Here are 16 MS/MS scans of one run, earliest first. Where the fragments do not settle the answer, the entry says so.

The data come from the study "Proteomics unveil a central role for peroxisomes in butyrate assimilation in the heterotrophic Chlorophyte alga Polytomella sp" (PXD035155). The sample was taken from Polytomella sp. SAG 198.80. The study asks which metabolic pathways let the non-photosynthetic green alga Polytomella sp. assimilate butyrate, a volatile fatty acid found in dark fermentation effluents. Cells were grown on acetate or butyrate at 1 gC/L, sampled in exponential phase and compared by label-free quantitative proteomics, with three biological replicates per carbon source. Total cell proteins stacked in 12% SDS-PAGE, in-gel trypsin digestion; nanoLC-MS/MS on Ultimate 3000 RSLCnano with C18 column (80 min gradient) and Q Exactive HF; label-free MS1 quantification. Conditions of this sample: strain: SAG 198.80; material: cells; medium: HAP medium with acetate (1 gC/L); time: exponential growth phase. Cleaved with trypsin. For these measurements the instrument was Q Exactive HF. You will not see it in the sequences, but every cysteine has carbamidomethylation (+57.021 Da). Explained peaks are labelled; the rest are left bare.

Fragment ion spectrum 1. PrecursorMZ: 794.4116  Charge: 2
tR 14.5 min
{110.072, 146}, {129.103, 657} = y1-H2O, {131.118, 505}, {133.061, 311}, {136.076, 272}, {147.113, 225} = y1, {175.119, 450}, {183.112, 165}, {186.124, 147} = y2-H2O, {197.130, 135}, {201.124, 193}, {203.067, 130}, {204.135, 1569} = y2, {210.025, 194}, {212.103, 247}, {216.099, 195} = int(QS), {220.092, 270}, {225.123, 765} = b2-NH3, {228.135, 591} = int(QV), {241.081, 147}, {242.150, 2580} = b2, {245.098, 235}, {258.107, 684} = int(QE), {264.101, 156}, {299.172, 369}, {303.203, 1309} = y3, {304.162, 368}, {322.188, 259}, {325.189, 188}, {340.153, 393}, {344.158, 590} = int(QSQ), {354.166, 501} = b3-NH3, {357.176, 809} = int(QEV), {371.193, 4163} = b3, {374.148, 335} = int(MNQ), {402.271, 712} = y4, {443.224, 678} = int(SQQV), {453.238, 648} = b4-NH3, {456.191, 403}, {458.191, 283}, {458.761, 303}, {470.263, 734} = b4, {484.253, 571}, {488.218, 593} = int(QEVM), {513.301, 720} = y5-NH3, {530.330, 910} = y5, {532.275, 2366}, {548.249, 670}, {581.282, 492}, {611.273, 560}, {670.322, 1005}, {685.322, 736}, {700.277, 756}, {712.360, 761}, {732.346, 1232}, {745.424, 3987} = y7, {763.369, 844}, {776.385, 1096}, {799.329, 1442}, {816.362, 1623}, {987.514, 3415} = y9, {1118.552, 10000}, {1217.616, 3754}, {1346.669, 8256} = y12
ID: LQEVMNQSQQVVGK [confident, 99%]

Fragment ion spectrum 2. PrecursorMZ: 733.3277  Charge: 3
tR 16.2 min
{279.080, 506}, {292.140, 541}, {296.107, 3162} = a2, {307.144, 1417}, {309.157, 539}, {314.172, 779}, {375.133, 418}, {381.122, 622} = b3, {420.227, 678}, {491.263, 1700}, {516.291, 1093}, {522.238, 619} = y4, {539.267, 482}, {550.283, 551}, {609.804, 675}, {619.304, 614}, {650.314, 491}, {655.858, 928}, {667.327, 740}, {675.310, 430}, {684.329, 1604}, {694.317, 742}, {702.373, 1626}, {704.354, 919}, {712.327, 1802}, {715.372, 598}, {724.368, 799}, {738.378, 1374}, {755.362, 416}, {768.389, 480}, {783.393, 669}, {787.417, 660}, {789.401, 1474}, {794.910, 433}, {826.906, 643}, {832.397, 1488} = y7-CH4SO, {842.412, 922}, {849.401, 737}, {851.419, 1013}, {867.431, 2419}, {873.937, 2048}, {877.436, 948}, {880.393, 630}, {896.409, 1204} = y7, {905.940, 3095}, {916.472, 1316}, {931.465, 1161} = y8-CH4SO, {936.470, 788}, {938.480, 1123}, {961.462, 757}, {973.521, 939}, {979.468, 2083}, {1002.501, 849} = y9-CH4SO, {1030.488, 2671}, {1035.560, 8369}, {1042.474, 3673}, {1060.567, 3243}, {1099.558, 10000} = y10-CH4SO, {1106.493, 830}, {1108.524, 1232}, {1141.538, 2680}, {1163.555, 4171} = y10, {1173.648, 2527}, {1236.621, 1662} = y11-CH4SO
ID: CYGTSSLEHPAVQM[Oxidation]VAM[Oxidation]ER [tentative, 60%]

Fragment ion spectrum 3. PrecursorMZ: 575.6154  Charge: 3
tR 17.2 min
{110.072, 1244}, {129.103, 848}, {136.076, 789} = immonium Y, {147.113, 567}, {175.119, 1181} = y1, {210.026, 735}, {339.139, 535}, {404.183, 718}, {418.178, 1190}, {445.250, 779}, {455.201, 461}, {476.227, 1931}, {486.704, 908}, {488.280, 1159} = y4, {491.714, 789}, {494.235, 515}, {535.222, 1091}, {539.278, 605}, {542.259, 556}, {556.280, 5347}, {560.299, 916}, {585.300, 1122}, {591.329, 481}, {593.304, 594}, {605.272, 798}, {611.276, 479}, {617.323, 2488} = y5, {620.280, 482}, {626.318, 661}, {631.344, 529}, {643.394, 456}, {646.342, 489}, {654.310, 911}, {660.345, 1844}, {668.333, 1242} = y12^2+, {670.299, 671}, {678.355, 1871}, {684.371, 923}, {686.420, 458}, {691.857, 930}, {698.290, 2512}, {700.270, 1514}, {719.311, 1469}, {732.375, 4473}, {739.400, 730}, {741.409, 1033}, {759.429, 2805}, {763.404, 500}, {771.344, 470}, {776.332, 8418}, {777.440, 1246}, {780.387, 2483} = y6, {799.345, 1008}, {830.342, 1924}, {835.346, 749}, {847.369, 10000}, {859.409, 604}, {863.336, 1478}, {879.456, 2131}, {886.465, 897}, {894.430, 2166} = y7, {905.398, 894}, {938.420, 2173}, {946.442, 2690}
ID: KM[Oxidation]NVAGDVNYEELAR [fairly confident, 90%]

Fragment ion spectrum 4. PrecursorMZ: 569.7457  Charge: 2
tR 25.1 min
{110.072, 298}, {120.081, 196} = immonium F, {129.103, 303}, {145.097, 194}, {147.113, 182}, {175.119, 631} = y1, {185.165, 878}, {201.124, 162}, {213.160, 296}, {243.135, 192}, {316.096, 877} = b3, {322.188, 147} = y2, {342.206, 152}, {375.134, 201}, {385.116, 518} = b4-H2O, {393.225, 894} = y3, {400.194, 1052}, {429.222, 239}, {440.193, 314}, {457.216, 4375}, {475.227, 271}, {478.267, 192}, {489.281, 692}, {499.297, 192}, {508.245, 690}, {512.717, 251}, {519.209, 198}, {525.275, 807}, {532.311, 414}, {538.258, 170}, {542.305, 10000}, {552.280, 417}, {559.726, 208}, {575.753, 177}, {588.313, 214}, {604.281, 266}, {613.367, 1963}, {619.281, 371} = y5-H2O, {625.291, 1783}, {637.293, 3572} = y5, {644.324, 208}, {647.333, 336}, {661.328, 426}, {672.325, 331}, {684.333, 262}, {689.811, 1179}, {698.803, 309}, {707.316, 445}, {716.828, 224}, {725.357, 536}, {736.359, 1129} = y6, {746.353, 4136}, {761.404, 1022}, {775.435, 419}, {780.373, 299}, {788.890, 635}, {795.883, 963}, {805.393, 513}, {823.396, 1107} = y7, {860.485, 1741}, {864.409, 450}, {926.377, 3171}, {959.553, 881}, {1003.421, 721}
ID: [Gln->pyro-Glu]-QGM[Oxidation]SVEDAFR [confident, 99%]

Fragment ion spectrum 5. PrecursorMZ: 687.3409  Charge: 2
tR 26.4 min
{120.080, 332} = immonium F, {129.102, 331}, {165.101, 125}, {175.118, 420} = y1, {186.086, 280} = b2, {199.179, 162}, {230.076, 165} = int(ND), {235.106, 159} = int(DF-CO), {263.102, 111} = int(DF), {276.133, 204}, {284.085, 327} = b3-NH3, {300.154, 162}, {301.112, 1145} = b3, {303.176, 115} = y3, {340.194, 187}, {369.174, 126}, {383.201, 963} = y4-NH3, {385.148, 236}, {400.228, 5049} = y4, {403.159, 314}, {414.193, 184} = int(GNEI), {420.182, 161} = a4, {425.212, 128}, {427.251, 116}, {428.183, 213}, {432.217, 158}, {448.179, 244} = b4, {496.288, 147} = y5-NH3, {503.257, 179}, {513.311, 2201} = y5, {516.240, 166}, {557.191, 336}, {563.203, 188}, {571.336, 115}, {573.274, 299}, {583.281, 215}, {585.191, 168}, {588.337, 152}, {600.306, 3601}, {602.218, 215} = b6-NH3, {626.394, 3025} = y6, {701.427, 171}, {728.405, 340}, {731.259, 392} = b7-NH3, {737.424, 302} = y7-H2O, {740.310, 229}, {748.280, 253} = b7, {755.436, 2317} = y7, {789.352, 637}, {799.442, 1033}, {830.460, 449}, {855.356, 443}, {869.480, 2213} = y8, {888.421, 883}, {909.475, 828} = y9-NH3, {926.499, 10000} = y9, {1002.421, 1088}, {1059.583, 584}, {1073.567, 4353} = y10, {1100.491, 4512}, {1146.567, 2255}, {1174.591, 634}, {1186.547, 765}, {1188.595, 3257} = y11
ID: ANDFGNEIIPGAR [confident, 99%]

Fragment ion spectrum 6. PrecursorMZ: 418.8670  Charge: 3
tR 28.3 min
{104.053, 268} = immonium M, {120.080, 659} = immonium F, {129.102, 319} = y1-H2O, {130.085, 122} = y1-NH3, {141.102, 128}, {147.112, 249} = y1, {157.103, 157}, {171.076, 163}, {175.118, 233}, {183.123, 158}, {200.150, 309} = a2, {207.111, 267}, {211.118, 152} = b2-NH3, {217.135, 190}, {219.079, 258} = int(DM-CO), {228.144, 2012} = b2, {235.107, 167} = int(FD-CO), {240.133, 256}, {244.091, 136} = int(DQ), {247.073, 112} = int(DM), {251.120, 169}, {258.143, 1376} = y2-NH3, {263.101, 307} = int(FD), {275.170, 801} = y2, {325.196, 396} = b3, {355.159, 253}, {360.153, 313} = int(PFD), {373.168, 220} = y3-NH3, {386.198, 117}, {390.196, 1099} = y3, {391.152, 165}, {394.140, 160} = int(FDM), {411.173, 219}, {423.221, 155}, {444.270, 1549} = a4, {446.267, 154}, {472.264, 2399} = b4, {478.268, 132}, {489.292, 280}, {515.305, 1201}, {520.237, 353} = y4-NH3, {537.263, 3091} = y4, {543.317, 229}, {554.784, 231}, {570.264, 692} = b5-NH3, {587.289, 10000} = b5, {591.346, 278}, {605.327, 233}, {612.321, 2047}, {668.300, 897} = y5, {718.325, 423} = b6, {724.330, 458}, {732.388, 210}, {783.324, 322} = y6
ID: RAPFDMFDQK [confident, 99%]

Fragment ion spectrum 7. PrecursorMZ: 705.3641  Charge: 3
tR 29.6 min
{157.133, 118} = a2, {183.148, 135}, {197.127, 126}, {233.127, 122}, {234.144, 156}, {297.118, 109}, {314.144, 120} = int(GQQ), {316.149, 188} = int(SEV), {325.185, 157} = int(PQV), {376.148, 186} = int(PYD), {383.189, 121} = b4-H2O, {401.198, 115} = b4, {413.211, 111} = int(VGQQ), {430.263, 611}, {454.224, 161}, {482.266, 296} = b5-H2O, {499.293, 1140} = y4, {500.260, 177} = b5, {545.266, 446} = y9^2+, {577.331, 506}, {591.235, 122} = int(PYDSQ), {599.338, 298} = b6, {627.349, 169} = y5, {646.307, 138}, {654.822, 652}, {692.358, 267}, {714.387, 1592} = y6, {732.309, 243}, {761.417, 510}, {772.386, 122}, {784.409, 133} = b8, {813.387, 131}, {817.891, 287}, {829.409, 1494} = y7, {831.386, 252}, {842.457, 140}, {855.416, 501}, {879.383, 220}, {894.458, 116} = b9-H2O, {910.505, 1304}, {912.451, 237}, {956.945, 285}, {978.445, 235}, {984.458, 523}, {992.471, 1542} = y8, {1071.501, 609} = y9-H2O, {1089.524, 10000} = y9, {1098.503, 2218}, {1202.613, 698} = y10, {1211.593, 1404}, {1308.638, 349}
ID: ALSEVVGQQLPYDSQPQVR [confident, 99%]

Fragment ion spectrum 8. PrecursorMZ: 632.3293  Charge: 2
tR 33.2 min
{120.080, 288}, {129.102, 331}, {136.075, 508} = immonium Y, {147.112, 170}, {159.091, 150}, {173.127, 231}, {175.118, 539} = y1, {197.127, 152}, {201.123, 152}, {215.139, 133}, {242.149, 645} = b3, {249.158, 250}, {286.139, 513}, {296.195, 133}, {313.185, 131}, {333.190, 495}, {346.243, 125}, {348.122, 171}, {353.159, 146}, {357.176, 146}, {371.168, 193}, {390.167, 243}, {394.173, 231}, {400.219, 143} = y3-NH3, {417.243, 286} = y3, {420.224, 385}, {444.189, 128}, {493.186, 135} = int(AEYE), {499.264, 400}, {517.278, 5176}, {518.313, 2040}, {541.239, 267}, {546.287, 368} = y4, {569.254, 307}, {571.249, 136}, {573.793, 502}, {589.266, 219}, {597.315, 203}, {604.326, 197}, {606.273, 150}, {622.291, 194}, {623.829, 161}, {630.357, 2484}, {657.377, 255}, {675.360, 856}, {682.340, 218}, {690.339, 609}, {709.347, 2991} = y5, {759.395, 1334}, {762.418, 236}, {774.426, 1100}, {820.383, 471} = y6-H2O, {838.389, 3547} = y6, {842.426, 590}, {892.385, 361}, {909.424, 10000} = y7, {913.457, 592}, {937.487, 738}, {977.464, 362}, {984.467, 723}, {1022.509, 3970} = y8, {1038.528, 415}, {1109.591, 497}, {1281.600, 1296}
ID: AGLLAEYELER [confident, 99%]

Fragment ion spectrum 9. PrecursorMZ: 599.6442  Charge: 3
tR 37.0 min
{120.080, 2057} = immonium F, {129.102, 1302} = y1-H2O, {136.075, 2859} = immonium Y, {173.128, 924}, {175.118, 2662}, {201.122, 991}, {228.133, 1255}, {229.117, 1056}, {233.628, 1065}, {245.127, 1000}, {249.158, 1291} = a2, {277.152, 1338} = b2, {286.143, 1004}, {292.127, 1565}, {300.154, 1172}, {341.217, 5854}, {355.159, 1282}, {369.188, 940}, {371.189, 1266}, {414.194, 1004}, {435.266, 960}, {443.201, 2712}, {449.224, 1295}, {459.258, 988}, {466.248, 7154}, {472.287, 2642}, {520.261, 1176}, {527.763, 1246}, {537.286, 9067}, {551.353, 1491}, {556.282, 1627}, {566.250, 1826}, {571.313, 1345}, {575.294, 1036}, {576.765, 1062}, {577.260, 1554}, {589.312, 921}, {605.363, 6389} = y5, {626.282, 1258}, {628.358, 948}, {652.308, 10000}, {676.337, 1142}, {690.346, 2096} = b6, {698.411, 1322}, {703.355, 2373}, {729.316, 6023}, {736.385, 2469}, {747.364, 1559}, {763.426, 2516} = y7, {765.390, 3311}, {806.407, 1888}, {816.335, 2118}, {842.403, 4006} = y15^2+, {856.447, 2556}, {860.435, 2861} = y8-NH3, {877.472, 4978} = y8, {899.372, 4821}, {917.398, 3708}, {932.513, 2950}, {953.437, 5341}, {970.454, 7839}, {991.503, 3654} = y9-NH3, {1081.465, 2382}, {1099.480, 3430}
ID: IYVEGQVMNGTPFITK [fairly confident, 90%]

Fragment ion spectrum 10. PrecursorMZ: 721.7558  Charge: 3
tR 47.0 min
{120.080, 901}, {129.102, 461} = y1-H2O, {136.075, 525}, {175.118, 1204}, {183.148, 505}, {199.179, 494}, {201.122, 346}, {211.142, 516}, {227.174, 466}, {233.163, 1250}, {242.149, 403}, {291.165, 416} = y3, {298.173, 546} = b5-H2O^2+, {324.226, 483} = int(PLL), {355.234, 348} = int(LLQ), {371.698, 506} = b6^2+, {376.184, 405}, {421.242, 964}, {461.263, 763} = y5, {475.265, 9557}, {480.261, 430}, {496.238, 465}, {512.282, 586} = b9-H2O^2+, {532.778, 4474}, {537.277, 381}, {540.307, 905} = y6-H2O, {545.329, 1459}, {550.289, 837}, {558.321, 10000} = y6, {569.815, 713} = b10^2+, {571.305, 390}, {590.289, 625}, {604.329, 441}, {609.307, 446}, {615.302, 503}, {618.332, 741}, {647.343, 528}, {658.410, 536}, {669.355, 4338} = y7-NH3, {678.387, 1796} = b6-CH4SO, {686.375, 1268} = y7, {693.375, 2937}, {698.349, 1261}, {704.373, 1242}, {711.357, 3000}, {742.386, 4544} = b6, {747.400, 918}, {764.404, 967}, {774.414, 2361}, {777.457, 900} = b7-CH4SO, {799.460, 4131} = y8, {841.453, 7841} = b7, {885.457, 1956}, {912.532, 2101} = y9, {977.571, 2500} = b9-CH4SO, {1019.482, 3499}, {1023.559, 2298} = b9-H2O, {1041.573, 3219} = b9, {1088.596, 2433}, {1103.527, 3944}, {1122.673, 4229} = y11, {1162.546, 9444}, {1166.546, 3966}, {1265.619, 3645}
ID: VM[Oxidation]RPLEVISPLLLQPGLSGK [fairly confident, 90%]

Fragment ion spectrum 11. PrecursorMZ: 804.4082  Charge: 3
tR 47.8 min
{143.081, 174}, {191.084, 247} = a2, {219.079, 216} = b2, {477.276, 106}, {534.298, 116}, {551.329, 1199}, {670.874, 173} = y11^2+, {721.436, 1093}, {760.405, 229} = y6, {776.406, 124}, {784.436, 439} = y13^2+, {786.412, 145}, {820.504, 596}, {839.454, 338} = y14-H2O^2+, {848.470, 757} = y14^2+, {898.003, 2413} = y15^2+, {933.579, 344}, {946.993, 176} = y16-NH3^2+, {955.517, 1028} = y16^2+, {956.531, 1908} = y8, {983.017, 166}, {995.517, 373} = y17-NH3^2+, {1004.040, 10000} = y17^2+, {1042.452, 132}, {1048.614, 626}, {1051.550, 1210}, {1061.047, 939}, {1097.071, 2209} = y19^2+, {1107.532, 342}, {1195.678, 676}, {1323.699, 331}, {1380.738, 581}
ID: SMADPDVQNILRDPVMQNVLR [fairly confident, 90%]

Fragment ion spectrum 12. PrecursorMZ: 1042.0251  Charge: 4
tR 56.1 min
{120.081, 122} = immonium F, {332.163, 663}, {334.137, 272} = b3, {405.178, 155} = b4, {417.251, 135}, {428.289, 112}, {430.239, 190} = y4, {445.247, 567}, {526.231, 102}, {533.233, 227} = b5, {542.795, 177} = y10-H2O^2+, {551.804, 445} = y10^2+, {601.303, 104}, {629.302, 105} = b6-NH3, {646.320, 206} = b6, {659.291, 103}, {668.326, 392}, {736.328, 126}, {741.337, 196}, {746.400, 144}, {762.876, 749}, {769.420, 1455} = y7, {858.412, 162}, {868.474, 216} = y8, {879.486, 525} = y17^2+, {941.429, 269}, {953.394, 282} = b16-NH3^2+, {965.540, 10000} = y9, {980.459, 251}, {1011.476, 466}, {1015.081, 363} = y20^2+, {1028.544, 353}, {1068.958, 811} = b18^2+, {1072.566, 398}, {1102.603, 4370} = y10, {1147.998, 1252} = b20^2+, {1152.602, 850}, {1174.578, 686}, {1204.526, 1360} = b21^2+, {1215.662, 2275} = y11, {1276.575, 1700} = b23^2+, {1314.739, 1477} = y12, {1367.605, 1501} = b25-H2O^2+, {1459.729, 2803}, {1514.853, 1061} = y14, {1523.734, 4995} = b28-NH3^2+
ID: ADFAQLVM[Oxidation]DYNRHESEVDSALSGVTVVLHPVPLESAPR [fairly confident, 90%]

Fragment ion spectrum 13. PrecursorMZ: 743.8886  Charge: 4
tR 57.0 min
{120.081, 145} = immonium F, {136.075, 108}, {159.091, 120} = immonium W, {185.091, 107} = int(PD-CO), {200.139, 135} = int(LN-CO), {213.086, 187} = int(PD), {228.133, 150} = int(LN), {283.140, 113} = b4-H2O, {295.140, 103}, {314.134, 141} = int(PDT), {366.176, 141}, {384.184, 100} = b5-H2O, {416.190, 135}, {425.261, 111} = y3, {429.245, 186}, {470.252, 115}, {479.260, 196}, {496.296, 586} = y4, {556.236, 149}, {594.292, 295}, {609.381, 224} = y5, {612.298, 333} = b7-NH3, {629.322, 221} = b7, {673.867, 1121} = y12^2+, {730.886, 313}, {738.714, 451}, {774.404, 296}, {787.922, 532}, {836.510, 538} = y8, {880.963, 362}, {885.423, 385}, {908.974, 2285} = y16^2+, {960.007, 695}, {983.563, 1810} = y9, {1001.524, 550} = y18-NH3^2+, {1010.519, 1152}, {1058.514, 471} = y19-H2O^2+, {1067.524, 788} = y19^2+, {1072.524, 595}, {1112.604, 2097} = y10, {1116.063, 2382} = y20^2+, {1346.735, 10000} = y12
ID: AGATTLNIPDTTGWNLPHEFGGLIAHLR [fairly confident, 90%]

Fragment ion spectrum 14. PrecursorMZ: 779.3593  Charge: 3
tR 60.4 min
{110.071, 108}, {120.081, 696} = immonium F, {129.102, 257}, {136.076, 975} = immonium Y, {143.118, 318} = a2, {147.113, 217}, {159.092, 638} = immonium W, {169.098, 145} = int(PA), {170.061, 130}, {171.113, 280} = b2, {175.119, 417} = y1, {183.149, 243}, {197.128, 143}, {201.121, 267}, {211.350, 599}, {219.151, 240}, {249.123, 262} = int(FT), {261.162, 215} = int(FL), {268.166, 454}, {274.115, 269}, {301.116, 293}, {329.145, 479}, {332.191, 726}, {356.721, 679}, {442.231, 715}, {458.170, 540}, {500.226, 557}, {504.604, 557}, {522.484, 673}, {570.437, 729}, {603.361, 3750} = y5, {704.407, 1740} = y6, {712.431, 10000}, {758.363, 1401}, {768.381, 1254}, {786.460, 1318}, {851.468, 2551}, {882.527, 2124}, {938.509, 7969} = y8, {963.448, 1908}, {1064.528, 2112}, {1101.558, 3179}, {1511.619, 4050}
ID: AVNSSDGMTADWYSFTPAFLR [fairly confident, 90%]

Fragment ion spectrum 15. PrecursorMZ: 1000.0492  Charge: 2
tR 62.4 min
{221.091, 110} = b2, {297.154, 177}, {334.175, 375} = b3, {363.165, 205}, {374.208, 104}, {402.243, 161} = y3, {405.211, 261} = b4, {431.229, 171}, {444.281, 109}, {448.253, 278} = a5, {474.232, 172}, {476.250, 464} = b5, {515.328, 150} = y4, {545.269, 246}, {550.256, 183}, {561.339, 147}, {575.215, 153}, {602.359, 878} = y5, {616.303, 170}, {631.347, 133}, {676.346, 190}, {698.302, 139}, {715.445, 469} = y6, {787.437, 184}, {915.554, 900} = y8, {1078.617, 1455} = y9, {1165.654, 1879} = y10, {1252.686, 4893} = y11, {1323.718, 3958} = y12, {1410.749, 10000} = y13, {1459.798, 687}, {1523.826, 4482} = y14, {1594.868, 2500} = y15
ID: GYLAALSASSYSLISLVQR [confident, 99%]

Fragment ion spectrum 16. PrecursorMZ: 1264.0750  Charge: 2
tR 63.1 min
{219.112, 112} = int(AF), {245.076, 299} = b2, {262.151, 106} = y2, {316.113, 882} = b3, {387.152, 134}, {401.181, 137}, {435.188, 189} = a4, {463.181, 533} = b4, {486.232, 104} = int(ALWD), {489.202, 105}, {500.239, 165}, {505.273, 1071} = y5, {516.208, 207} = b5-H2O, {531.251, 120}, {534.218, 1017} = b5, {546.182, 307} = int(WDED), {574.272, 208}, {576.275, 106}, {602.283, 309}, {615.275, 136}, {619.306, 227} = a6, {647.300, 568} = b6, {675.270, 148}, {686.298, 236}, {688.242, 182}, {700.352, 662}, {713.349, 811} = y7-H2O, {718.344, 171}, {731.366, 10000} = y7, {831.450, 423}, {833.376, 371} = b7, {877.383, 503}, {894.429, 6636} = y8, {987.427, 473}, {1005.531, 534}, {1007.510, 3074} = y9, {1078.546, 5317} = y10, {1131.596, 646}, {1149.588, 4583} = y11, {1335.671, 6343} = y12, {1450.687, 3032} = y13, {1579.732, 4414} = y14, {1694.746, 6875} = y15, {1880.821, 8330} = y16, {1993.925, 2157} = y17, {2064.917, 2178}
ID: DEAFALWDEDWAALYPEGSVSR [confident, 99%]